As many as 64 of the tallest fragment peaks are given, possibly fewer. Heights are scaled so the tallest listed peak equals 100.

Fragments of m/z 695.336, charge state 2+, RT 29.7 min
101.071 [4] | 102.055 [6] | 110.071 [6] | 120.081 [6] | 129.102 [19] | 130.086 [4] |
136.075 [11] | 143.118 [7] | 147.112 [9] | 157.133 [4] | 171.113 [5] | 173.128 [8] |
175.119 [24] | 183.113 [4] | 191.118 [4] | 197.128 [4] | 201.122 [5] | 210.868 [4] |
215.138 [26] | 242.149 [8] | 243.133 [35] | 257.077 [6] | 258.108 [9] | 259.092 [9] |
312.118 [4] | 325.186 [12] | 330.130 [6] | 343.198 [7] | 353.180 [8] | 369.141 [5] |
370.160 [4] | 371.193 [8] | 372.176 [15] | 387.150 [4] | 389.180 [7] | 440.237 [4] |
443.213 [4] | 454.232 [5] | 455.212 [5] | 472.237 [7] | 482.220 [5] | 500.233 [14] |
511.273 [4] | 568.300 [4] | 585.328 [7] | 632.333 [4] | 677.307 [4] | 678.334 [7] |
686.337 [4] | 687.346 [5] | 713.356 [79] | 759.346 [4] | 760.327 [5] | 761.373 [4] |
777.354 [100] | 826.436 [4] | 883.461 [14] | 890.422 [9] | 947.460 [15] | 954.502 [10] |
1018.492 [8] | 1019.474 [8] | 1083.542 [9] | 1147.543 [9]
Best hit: LEEAGIPTQM[Oxidation]ER
Match probability: 0.99
Elemental formula: C57H96N16O22S
Theoretical neutral mass: 1388.6606 Da
Bond coverage: 6 of 11
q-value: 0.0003
Interpreted peaks: 101.07 -> imm(Q) | 102.06 -> imm(E) | 143.12 -> int. GI-CO | 171.11 -> int. GI | 175.12 -> y1 | 215.14 -> a2 | 242.15 -> int. AGI | 243.13 -> b2 | 258.11 -> int. EAG | 259.09 -> int. EE | 312.12 -> int. EEA-H2O | 330.13 -> int. EEA | 371.19 -> int. EAGI | 372.18 -> b3 | 387.15 -> int. EEAG | 389.18 -> y6(2+) | 443.21 -> b4 | 472.24 -> a5 | 482.22 -> b5-H2O | 500.23 -> b5 | 686.34 -> parent-H2O(2+) | 713.36 -> y6-CH4SO | 759.35 -> y6-H2O | 760.33 -> y6-NH3 | 777.35 -> y6 | 826.44 -> y7-CH4SO | 883.46 -> y8-CH4SO | 947.46 -> y8 | 954.50 -> y9-CH4SO | 1018.49 -> y9 | 1083.54 -> y10-CH4SO | 1147.54 -> y10

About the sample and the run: Digestion: trypsin. The mass spectrometer was Q Exactive HF.